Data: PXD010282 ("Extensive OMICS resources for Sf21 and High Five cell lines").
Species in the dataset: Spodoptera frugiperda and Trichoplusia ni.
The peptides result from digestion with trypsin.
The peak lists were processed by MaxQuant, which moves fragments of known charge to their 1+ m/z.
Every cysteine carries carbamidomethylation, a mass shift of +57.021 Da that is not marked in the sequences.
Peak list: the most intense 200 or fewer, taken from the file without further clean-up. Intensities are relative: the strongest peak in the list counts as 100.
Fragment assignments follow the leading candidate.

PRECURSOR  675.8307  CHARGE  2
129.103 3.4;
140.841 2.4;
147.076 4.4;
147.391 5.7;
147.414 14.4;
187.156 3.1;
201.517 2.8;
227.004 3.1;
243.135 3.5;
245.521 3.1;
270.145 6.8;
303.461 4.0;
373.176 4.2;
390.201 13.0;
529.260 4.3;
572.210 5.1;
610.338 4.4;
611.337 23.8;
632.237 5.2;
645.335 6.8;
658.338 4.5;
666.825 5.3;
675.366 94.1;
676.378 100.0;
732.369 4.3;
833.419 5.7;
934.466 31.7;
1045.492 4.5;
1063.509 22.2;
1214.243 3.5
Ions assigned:
| m/z | ion |
|---|---|
| 645.335 | y5 |
| 732.369 | y6 +S |
| 833.419 | y7 +T |
| 934.466 | y8 +T |
| 1063.509 | y9 +E |
| 129.103 | y1-H2O |
| 1045.492 | y9-H2O |
| 270.145 | b3-H2O |
| 147.076 | a2 |
| 666.825 | precursor-H2O^2 |
| 243.135 | internal-IE |
Potential peptides:
- SSIETTSPTYHK (prob. 90%)
Mods: none
Theoretical neutral mass: 1349.6463 Da
Backbone bonds with an ion: 5 of 11
Observed mass: 1349.647 Da
Residues the ladder does not order: S1-I3, P8-K12